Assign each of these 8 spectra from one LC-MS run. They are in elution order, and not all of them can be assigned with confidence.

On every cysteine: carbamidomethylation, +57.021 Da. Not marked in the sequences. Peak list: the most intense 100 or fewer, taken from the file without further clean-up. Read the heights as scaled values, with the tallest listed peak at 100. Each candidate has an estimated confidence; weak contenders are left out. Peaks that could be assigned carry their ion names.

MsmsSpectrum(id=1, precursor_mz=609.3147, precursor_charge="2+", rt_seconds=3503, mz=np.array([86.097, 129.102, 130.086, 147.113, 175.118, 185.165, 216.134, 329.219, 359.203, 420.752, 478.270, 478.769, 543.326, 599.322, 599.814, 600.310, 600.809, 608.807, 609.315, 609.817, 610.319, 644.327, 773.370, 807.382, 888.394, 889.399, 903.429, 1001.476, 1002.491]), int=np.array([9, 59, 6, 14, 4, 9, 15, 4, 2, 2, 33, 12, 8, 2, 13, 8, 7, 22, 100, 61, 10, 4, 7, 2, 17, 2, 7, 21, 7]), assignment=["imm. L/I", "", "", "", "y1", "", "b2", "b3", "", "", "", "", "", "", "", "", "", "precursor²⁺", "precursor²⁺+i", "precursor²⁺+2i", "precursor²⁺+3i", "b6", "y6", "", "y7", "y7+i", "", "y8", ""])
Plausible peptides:
1. SKLDEAFNHR isolated at M+1 (high, 90%)
Intensity explained: 59% | Order taken from the database: S1-K2, E5-A6, F7-H9

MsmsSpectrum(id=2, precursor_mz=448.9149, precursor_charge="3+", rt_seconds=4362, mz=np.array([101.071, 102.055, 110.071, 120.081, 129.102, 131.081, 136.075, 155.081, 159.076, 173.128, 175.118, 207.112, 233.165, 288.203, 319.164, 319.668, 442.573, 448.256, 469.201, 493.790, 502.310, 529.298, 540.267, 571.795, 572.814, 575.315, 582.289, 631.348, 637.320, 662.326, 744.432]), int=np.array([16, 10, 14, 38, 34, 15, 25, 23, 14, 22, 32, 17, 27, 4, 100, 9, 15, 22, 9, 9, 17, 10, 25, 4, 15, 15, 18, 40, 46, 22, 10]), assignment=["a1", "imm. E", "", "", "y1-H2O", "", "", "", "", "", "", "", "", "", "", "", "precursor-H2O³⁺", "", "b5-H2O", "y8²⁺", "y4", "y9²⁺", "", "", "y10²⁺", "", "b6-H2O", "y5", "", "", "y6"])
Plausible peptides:
1. QASAELLEQARK isolated at M+1 (high, 90%)
2. QGTAELLEQARK isolated at M+1 (very low, 10%)
Intensity explained: 30% | Order taken from the database: Q1-A2, E5-L6, Q9-K12

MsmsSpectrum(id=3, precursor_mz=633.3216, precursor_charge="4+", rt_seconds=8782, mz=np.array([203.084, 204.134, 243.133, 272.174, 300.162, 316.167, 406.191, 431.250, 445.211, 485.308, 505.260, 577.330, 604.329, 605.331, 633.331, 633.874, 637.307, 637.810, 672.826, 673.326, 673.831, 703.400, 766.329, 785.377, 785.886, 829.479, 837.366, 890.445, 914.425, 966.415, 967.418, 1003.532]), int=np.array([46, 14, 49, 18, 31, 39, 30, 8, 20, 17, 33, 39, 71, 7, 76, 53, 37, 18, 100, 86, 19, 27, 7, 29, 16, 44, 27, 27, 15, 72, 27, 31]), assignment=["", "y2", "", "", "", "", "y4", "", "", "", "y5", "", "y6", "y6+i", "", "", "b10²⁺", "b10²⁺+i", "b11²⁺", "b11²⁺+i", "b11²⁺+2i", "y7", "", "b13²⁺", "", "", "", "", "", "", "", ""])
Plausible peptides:
1. RPGLFYWHTDAPQEQVVVSDGK isolated at M+1 (high, 85%)
Intensity explained: 42% | Order taken from the database: R1-D10, P12-Q13, E14-Q15, S19-D20, G21-K22

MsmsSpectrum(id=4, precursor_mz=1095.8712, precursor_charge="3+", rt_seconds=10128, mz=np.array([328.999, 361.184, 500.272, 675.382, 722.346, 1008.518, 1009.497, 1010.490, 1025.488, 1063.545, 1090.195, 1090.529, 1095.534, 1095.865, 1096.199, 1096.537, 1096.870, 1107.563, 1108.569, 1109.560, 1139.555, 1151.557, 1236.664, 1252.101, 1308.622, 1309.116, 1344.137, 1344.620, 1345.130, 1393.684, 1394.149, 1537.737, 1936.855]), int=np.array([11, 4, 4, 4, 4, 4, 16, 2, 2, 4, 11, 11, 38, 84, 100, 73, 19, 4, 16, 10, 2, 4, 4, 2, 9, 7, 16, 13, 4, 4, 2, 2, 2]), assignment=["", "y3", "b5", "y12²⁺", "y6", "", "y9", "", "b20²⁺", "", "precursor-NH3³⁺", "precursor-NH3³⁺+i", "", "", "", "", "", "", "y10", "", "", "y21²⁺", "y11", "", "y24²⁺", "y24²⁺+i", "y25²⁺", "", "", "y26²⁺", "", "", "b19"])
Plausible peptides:
1. VLESAVANAEHNEGADVDDLKVSTVFVN[Deamidated]EGR (high, 90%)
Intensity explained: 24% | Order taken from the database: V1-A5, N8-E10, H11-D19, S23-V25, F26-N28, E29-R31

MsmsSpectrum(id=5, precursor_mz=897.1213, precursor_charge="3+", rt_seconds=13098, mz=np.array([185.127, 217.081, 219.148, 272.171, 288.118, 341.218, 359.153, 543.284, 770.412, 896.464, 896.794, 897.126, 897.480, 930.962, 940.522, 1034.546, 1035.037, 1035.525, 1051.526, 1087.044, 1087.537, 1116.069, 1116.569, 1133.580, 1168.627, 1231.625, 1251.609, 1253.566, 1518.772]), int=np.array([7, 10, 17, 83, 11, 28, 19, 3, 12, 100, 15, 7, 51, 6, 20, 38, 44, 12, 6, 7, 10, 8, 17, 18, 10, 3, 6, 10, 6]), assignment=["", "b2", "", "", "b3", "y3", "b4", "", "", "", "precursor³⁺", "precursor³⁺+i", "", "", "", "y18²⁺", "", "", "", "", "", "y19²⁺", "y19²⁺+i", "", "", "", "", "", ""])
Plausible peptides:
1. TDAAVYPPQEVLDKMFVNSELPPK isolated at M+1 (moderate, 80%)
2. TDAAVYPPQEVLDKM[Oxidation]FVNAELPPK isolated at M+1 (very low, 5%)

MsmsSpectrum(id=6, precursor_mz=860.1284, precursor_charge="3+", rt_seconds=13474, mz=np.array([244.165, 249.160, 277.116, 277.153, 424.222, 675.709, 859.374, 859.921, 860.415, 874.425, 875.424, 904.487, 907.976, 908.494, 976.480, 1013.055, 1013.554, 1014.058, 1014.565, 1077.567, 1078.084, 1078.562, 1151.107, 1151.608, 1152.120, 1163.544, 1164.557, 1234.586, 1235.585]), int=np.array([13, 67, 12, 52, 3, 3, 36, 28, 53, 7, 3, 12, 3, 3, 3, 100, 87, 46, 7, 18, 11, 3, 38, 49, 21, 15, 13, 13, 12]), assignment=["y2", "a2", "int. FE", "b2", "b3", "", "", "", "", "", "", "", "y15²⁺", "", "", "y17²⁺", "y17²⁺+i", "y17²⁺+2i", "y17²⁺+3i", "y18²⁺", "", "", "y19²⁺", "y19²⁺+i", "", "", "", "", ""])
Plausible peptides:
1. LYFEPLTLEDVLEVCRVEKPK isolated at M+1 (moderate, 75%)
2. LYFEPVTLEDVLEICRVEKPK isolated at M+1 (very low, 10%)

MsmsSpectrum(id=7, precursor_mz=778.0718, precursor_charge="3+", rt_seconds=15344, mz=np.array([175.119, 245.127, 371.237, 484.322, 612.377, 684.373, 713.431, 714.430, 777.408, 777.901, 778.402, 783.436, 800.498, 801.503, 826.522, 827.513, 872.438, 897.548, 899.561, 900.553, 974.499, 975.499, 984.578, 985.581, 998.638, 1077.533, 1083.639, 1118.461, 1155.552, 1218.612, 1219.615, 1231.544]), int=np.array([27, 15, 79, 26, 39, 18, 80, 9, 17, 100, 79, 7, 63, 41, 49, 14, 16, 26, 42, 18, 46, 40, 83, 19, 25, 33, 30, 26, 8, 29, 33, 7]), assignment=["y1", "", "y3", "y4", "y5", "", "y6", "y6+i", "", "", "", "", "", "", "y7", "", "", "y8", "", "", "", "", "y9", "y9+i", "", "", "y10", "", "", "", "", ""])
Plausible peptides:
1. DGPSAGIGM[Oxidation]CTALVSALTQIPVR isolated at M+2 (high, 90%)
Intensity explained: 41% | Order taken from the database: D1-L13, P21-V22

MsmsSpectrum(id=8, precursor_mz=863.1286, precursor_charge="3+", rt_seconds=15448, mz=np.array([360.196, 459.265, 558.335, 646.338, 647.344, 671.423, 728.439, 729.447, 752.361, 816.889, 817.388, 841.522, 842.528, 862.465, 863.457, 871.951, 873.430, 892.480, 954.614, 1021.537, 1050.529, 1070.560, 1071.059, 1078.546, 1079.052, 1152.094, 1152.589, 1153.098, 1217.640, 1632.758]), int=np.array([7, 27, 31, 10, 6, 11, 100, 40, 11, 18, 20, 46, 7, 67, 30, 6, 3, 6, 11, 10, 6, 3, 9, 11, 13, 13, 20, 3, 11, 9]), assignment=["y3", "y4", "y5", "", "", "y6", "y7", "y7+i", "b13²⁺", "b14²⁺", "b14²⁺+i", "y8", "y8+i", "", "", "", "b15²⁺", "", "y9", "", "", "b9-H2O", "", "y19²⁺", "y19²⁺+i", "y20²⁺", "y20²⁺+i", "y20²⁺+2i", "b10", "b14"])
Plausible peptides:
1. LGLFDCLRLEGNDELLGLVVQGR isolated at M+1 (very high, 99%)
Intensity explained: 73% | Order taken from the database: L1-L3, D5-E10, G11-D13, Q21-R23

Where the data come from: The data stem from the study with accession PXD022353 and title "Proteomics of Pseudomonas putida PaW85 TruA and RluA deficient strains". Sample: Pseudomonas putida KT2440. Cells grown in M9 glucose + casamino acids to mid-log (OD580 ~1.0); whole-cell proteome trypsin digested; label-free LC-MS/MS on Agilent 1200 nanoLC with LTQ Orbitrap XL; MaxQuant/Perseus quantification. Experimental condition: strain: PaW85 (KT2440 isogenic); material: whole cells; genotype: wild type; medium: M9 glucose + casamino acids; time: mid-log phase. Digestion protease: trypsin. Which instrument? LTQ Orbitrap XL.